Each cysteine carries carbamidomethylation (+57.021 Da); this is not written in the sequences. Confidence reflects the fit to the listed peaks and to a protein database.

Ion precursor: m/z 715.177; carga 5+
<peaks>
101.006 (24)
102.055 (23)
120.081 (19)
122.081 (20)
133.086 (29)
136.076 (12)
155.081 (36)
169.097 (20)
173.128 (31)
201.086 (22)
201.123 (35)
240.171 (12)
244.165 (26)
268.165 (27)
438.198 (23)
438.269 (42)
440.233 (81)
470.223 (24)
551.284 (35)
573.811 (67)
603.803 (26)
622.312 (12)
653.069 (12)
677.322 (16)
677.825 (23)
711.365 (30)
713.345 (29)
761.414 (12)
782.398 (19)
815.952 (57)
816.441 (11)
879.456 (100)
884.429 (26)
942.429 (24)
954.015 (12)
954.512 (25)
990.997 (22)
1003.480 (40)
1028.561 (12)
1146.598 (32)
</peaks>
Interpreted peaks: 244.165 y2 +PK; 438.269 y4 +PP; 711.365 y7 +EGS; 782.398 y8 +A; 879.456 y9 +P; 440.233 y9++; 1146.598 y12 +PGL; 573.811 y12++; 954.015 y20++; 201.123 b2 +TV; 884.429 b9; 173.128 a2; 155.081 int(GP); 169.097 int(PA); 201.086 int(AE); 268.165 int(LGP); 438.198 int(PPDAG); 470.223 int(PATAE); 551.284 int(PPDAGL); 102.055 immonium E; 954.512 y20++ M+1
Top candidate: TVLGPDTAEPATAEAAVAPPDAGLPLPGLPAEGSPPPK
Est. probability: 60%
Other possibilities: none of these, probability 40%

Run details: Origin (species): Homo sapiens. Sample conditions: method: Q Exactive, LC-MS/MS. The peptides result from digestion with trypsin. Spectra were acquired by HCD fragmentation.